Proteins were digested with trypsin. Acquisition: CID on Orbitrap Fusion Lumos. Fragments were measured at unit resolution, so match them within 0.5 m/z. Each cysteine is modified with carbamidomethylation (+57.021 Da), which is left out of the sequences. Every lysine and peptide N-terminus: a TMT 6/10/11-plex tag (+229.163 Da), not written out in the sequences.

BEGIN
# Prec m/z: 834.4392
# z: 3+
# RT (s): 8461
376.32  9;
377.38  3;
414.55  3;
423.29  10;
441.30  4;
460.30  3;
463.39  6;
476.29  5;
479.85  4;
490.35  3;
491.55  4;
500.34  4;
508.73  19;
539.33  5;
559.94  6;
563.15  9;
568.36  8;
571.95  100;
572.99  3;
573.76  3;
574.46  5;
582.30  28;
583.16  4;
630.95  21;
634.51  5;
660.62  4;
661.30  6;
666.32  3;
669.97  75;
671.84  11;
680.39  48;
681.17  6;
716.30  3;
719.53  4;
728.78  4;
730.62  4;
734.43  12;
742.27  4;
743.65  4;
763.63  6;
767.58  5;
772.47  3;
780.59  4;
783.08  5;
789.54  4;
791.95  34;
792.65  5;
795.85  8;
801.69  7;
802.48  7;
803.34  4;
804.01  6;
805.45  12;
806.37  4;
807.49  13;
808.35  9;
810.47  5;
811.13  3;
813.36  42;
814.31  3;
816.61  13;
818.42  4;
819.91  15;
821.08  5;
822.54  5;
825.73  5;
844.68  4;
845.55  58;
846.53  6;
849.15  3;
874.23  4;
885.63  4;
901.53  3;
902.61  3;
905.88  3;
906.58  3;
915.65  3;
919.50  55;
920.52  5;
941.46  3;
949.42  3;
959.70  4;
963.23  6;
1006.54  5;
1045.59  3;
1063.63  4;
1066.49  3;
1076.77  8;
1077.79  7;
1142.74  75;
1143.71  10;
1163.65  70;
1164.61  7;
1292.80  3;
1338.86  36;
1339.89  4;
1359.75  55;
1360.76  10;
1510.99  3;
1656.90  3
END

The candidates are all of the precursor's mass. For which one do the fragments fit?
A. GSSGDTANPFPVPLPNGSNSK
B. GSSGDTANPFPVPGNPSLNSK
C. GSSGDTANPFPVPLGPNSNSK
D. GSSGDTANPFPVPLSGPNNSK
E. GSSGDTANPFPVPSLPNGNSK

GSSGDTANPFPVPSLPNGNSK, listed as E. b and y ion matches: 15 for A, 16 for B, 15 for C, 18 for D and 20 for E.

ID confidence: almost certain, 99%
Peak annotations:
ion	m/z
y1	376.32
y1 iso1	377.38
y6 2+	423.29
y2	463.39
b4-H2O	500.34
b9 2+	508.73
y9 2+	571.95
b10 2+	582.30
b11 2+	630.95
y4	634.51
y11 2+	669.97
b12 2+	680.39
b6	734.43
y12 2+	743.65
b14 2+	772.47
y13 2+	791.95
b7	805.45
b7 iso1	806.37
b15-H2O 2+	819.91
y6	845.55
y6 iso1	846.53
y14 2+	849.15
b8-H2O	901.53
b8	919.50
b8 iso1	920.52
y8	1045.59
b20 2+	1063.63
y9	1142.74
y9 iso1	1143.71
b10	1163.65
b10 iso1	1164.61
y11	1338.86
y11 iso1	1339.89
b12	1359.75
b12 iso1	1360.76
b15	1656.90